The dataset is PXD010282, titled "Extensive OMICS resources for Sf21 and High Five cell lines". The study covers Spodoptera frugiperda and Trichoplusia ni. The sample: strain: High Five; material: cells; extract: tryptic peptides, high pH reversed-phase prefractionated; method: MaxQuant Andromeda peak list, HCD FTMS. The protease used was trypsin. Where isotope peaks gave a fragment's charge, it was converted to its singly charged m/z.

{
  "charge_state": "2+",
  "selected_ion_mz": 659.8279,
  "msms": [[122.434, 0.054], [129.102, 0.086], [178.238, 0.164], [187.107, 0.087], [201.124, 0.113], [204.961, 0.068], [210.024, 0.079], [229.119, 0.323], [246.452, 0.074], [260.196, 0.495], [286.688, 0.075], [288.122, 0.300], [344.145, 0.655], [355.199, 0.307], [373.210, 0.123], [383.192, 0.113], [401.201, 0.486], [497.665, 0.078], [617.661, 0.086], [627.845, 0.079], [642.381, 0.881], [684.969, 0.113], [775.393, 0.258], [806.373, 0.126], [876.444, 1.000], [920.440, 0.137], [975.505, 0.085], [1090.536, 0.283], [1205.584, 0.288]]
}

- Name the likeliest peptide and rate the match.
  #1 IDDVTTNENGLK | very strong

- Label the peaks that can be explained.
  y2 (260.196), y7 (775.393), y8 (876.444), y9 (975.505), y10 (1090.536), y11 (1205.584), b2 (229.119), b3 (344.145), y1-18 (129.102), a2 (201.124)

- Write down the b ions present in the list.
  b2 and b3.